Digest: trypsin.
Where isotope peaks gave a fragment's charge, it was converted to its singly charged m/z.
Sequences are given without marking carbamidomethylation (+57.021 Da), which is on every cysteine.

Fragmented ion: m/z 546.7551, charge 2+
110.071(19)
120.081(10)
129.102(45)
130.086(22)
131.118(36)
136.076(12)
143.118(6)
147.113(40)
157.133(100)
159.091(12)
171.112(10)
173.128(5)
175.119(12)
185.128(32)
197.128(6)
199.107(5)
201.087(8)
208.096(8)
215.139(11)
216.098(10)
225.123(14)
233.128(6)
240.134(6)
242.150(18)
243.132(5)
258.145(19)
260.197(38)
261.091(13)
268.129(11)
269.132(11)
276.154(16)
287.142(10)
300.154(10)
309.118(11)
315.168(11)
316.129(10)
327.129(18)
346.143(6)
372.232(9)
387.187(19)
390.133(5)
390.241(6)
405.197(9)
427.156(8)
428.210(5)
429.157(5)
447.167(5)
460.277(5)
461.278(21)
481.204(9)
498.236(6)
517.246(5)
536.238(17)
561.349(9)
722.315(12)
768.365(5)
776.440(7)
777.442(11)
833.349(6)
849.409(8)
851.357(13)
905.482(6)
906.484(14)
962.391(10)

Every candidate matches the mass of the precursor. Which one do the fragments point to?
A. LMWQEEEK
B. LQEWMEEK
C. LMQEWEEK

Answer: B
Matching the b and y ions to the spectrum gives 3 for A, 7 for B and 3 for C.

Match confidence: 99%
Assignments: y1-H2O (129.102), y1-NH3 (130.086), y1 (147.113), imm. W (159.091), b2-NH3 (225.123), b2 (242.150), y2-H2O (258.145), y2 (276.154), y3-H2O (387.187), internal-MEE (390.133), y3 (405.197), internal-EWM-H2O (429.157), internal-EWM (447.167), y7-H2O++ (481.204), y4 (536.238), y5 (722.315), y6-H2O (833.349), y6 (851.357), y7-NH3 (962.391)